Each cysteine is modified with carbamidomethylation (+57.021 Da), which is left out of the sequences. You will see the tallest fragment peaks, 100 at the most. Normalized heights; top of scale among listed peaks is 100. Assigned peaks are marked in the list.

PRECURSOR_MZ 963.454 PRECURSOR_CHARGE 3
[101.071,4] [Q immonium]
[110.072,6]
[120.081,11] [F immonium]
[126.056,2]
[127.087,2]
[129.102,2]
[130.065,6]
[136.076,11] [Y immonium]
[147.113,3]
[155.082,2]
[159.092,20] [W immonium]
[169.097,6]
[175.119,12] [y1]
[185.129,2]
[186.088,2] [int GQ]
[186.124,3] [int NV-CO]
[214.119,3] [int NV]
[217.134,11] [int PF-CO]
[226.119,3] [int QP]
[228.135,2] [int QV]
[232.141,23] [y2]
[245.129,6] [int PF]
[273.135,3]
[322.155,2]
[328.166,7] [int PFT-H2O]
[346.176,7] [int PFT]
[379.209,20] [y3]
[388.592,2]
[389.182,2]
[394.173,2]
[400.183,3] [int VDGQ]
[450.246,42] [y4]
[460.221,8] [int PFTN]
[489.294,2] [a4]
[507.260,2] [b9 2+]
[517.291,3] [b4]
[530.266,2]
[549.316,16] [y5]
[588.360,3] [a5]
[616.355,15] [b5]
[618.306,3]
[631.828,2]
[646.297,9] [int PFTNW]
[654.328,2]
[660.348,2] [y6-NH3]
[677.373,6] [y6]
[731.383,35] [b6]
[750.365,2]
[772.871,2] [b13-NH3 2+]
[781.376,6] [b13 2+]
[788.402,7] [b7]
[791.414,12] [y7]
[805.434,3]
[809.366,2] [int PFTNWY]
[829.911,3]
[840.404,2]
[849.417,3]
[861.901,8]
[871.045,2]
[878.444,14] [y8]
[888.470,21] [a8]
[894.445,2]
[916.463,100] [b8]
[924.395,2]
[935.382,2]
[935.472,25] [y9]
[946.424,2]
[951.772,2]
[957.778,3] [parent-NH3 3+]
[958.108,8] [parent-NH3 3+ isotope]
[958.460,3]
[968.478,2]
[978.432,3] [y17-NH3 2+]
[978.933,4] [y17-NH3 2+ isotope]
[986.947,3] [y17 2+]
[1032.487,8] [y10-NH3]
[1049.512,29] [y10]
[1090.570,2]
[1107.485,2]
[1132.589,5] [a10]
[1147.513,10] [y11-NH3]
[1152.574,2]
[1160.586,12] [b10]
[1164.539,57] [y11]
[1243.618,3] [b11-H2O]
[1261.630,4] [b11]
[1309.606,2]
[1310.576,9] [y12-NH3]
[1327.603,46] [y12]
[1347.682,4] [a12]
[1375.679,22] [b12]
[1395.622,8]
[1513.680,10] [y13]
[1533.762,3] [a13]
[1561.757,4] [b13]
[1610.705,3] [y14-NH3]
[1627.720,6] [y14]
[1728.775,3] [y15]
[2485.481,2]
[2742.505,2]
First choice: FRNVVDGQPFTNWYDNGSNQVAFGR
Posterior probability: 99%
Theoretical neutral mass: 2887.3426 Da
Cleavages seen: 21 of 24
Order taken from the database: F1-V4

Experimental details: The sample was obtained from Homo sapiens. The fragmentation method was HCD.